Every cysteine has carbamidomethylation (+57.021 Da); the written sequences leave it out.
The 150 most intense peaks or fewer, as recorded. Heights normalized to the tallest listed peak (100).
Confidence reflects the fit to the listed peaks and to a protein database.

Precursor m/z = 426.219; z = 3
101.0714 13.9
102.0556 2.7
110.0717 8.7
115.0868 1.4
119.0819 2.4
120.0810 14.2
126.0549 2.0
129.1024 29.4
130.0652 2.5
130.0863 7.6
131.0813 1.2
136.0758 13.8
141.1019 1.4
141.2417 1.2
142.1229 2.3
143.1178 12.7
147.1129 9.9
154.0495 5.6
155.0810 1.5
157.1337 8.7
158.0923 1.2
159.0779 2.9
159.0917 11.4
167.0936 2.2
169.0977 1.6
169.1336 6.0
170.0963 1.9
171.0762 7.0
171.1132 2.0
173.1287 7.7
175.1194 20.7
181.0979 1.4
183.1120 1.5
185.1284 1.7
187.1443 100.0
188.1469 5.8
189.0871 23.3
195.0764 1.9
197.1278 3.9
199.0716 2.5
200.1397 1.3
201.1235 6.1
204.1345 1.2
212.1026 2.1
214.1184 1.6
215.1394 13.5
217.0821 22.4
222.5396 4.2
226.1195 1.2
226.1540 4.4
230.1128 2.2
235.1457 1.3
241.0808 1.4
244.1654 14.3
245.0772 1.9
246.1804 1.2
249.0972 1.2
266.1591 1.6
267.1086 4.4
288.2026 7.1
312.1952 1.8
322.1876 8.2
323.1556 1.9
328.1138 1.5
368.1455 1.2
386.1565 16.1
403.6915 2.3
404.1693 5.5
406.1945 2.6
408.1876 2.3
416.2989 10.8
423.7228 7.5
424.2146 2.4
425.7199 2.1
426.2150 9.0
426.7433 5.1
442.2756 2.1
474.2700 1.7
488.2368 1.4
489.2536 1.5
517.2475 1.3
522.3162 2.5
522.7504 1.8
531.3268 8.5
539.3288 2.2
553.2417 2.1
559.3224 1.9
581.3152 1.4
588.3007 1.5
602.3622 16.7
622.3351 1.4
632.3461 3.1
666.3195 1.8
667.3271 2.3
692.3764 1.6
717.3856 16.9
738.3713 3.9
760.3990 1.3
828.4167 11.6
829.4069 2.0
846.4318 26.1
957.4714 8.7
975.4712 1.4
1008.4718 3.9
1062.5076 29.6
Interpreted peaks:
187.1443	a2
1062.5076	y9
846.4318	y7
189.0871	int SE-CO
217.0821	int SE
175.1194	y1
717.3856	y6
602.3622	y5
215.1394	b2
828.4167	y7-H2O
416.2989	y3
426.2150	prec 3+
957.4714	y8-H2O
531.3268	y4
173.1287	int LS-CO
423.7228	y7 2+
288.2026	y2
201.1235	int LS
188.1469	a2 M+1
197.1278	b2-H2O
102.0556	imm(E)
199.0716	int SE-H2O
829.4069	y7-NH3
245.0772	int ED
522.7504	y9-H2O 2+
183.1120	int LS-H2O
588.3007	y10 2+
975.4712	y8
488.2368	y8 2+
200.1397	y3-NH3 2+
158.0923	y1-NH3
Candidate: TLSEEDADKIR (very strong)
Chemical formula: C52H89N15O22
Calculated mass: 1275.6307 Da
Bond coverage: 10 of 10
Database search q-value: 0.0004

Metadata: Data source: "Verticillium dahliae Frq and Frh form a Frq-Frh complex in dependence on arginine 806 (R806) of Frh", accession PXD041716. The sample derives from Verticillium dahliae JR2. Sample conditions: strain: JR2; material: mycelium; medium: simulated xylem medium; time: 2 days; extract: GFP pull-down eluate. Enzymatic digestion was performed using trypsin. Instrument: Q Exactive HF. Fragment peaks have been charge-reduced to 1+ wherever their charge could be determined.